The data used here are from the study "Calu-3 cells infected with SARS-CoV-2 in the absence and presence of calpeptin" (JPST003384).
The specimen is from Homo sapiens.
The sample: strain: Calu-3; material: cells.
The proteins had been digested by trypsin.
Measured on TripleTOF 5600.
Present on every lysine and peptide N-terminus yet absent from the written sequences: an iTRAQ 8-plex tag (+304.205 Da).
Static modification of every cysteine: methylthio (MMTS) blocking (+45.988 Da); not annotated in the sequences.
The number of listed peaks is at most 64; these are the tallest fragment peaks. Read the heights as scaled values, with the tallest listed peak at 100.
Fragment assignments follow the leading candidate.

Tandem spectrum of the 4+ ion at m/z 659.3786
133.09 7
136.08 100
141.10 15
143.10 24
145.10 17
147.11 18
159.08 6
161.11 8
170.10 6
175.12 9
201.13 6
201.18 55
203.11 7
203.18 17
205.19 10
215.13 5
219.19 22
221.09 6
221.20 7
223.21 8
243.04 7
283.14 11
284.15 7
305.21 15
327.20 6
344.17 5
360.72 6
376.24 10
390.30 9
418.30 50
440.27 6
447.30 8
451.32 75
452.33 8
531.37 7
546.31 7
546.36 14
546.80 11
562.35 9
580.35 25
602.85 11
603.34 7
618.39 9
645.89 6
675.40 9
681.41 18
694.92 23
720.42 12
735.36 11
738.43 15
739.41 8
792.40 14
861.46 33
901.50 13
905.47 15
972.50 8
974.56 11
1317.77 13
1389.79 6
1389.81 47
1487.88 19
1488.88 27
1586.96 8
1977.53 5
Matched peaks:
- y1, 451.32
- y2, 580.35
- y3, 681.41
- y4, 738.43
- y5, 901.50
- b1, 418.30
- b2, 531.37
- b7++, 546.31
- b8++, 602.85
- b9, 1317.77
- b10++, 694.92
- b11, 1487.88
- b12, 1586.96
- y2-H2O, 562.35
- y4-H2O, 720.42
- y4-H2O++, 360.72
- a1, 390.30
- GT internal, 159.08
- YG internal, 221.09
- Imm-Y, 136.08
- whole tag, 305.21
- b11 isotope, 1488.88
Best match: IISSDRDLLAVVFYGTEK (0.99)
Modifications: only the fixed ones
Molecular formula: C106[13C]14H196N28[15N]2O35
Calculated mass: 2633.4890 Da
Protein match: X-ray repair cross-complementing protein 6 (XRCC6, P12956)
Residues: 75-92
Order not fixed by the main ion series: S3-D7